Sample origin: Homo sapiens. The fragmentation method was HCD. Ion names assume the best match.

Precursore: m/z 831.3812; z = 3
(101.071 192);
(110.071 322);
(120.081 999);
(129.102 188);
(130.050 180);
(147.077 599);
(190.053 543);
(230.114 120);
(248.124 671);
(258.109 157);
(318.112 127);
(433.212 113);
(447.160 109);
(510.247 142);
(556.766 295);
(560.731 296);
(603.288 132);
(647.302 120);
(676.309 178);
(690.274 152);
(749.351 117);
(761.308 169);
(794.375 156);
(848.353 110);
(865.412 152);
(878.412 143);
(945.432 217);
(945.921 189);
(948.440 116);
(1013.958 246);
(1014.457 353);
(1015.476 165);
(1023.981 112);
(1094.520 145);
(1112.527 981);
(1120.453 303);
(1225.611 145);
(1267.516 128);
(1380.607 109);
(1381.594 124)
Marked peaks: 147.08 (y(1) +Q), 248.12 (y(2) +T), 603.29 (y(5) +HFA), 878.41 (y(7) +FQ), 1015.48 (y(8) +H), 1112.53 (y(9) +P), 556.77 (y(9)^2), 1225.61 (y(10) +L), 190.05 (b(1) +(+42.01)-M(+15.99)), 318.11 (b(2) +Q), 447.16 (b(3) +E), 690.27 (b(5) +KD), 761.31 (b(6) +A), 848.35 (b(7) +S), 1120.45 (b(10) +SQG), 560.73 (b(10)^2), 1267.52 (b(11) +F), 1380.61 (b(12) +L), 945.43 (b(16)^2), 1013.96 (b(17)^2 +H), 130.05 (y(1)-NH3), 230.11 (y(2)-H2O), 1094.52 (y(9)-H2O), 258.11 (int(QE)), 510.25 (int(PHFQ)), 647.30 (int(PHFQH)), 794.38 (int(PHFQHF)), 101.07 (Q immonium), 110.07 (H immonium), 120.08 (F immonium), 1014.46 (b(17)^2 13C)
Putative IDs: {"(+42.01)-M(+15.99)QEKDASSQGFLPHFQHFATQ": 0.99}
Modifications: acetylation on the N-terminus and oxidation on M1
Elemental formula: C110H158N30O35S
Monoisotopic mass: 2491.1227 Da
Explained intensity: 87%
Backbone bonds with an ion: 15 of 20
Organism: Homo sapiens
Precursor neutral mass: 2491.122 Da